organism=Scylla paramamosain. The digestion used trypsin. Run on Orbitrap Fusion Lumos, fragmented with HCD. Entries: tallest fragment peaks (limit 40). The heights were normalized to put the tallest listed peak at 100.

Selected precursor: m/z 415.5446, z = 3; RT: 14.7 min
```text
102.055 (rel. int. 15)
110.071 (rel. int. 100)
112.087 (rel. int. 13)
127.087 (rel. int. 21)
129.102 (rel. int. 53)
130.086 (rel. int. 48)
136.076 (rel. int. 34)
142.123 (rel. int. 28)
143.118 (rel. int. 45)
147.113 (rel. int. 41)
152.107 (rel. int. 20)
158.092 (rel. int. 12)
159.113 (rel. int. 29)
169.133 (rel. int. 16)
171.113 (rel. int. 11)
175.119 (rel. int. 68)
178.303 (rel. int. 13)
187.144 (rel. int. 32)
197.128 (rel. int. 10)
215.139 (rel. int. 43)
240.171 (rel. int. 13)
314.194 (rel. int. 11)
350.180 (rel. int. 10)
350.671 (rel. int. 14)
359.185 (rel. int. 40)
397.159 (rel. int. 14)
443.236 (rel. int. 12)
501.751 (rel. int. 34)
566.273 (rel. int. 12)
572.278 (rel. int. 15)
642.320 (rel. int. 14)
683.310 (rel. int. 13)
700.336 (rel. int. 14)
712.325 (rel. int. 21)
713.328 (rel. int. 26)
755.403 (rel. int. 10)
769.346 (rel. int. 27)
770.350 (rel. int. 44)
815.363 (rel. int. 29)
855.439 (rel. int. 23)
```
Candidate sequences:
#1 LEGLDQEERR	fairly high
Mods: none
Monoisotopic mass: 1243.6157 Da
Precursor mass error: -3.0 ppm
Matched intensity: 33%
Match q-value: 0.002
From protein: Proteasome subunit alpha type (O3P69_001693, A0AAW0V3U1)
Observed mass: 1243.612 Da
Residues whose order the peaks leave open: G3-D5, Q6-R9
Explained peaks:
mz,ion
102.055,imm E
112.087,imm R-NH3
158.092,y(1)-NH3
175.119,y(1)
215.139,a(2)
314.194,y(2)-NH3
350.180,y(5)-H2O 2+
350.671,y(5)-NH3 2+
359.185,y(5) 2+
443.236,y(3)-NH3
501.751,y(8) 2+
566.273,y(9) 2+
572.278,y(4)-NH3
700.336,y(5)-NH3
815.363,y(6)-NH3